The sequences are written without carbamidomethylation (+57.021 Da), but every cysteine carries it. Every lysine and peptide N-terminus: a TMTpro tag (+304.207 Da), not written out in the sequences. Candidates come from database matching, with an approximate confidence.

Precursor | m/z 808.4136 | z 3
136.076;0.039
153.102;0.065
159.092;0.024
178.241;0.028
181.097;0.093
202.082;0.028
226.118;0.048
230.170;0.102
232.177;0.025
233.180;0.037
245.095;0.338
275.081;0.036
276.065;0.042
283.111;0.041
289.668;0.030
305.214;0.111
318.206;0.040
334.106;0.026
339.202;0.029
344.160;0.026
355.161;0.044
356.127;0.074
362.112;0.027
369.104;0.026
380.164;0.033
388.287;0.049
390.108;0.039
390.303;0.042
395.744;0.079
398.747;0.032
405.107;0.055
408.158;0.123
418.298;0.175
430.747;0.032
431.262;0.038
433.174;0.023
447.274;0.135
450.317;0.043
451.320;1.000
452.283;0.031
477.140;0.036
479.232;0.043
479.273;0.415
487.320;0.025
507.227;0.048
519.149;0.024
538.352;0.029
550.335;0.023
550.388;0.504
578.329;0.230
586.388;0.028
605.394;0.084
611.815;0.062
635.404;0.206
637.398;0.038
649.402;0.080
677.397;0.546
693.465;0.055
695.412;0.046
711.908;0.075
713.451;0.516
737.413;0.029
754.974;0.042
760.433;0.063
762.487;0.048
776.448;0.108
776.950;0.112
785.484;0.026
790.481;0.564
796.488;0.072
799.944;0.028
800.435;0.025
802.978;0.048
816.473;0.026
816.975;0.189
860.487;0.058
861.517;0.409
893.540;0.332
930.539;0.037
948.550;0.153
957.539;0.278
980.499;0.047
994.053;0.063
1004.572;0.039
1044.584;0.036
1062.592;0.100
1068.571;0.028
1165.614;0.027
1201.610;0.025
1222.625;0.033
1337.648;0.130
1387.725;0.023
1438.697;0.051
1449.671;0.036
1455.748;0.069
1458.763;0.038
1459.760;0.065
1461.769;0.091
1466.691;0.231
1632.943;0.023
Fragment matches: 451.320 = y1, 550.388 = y2, 713.451 = y3, 860.487 = y4, 430.747 = y4++, 957.539 = y5, 479.273 = y5++, 1201.610 = y7, 418.298 = b1, 578.329 = b2, 677.397 = b3, 790.481 = b4, 861.517 = b5, 948.550 = b6, 1062.592 = b7, 1222.625 = b8, 1337.648 = b9, 1466.691 = b10, 796.488 = y4-CH4SO, 398.747 = y4-CH4SO++, 893.540 = y5-CH4SO, 447.274 = y5-CH4SO++, 1068.571 = y6-H2O, 930.539 = b6-H2O, 1044.584 = b7-H2O, 1449.671 = b10-NH3, 390.303 = a1, 550.335 = a2, 649.402 = a3, 762.487 = a4, 1438.697 = a10, 202.082 = int(SN), 245.095 = int(PM(+15.99)), 275.081 = int(NC), 276.065 = int(CD), 362.112 = int(SNC), 390.108 = int(NCD), 405.107 = int(CDE), 408.158 = int(PM(+15.99)Y), 477.140 = int(SNCD), 507.227 = int(PM(+15.99)YV), 519.149 = int(NCDE), 136.076 = imm(Y), 305.214 = intact tag
Candidates, best first: {"LCVLASNCDEPM(+15.99)YVK": "very high"}
Modifications: oxidation on M12; Molecular formula: C92[13C]14H173N21[15N]4O32S3; Intensity explained: 71%; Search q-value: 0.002; Termini: one end was not made by the enzyme; Residues the ladder does not order: none

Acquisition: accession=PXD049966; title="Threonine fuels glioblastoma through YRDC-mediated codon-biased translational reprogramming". Taxon: Homo sapiens. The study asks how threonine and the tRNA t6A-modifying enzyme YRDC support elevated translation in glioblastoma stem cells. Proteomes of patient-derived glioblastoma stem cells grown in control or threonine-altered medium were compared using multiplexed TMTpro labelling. Sample details: strain: GSC456; material: glioblastoma stem cells; health: glioblastoma; fraction: 04. Protease used: trypsin. Tandem mass spectra were obtained on Orbitrap Fusion Lumos by means of HCD fragmentation.